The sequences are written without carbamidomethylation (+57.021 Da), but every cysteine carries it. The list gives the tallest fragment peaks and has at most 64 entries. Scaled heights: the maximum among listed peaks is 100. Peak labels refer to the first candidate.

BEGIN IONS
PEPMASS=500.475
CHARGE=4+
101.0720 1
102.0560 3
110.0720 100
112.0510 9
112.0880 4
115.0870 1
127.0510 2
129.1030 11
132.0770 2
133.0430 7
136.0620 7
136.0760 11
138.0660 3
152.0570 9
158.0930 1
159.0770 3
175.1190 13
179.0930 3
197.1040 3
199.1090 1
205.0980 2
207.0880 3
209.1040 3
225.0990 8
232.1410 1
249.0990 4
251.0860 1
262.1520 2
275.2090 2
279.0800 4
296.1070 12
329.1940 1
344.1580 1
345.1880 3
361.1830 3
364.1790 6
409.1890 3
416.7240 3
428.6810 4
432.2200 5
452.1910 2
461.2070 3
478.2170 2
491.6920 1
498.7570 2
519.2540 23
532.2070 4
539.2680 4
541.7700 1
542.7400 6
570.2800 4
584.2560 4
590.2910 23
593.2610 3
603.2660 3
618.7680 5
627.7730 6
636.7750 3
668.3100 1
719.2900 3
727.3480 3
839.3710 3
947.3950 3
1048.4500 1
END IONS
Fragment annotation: 175.1190 = y1; 361.1830 = y3; 432.2200 = y4; 519.2540 = y5; 590.2910 = y6; 727.3480 = y7; 364.1790 = y7++; 225.0990 = b2; 428.6810 = b8++; 478.2170 = b9++; 542.7400 = b10++; 593.2610 = b11++; 636.7750 = b12++; 158.0930 = y1-NH3; 344.1580 = y3-NH3; 207.0880 = b2-H2O; 584.2560 = b11-H2O++; 627.7730 = b12-H2O++; 839.3710 = b17-H2O++; 197.1040 = a2; 159.0770 = TG internal; 209.1040 = HA internal; 102.0560 = immonium E; 110.0720 = immonium H; 112.0880 = immonium R-NH3
ID: HSTGDRSDVETSHASAGER
Conf.: secure
Mods: none | Molecular formula: C77H123N29O34 | Calculated mass: 1997.8787 Da | Intensity explained: 62% | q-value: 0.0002 | Source protein: tRNA ligase (NCU04410, Q7RZ64) | Observed mass: 1997.871 Da

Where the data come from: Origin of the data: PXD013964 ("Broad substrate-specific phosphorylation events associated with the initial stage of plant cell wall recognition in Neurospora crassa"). Species sampled: Neurospora crassa. Conditions of this sample: strain: FGSC 2489; genotype: wild type; medium: Vogel's salts, pre-grown on 2% sucrose; treatment: cellobiose; dose: 0.5%; time: 2 minute. Proteins were subjected to digestion with trypsin. Instrument | Q Exactive.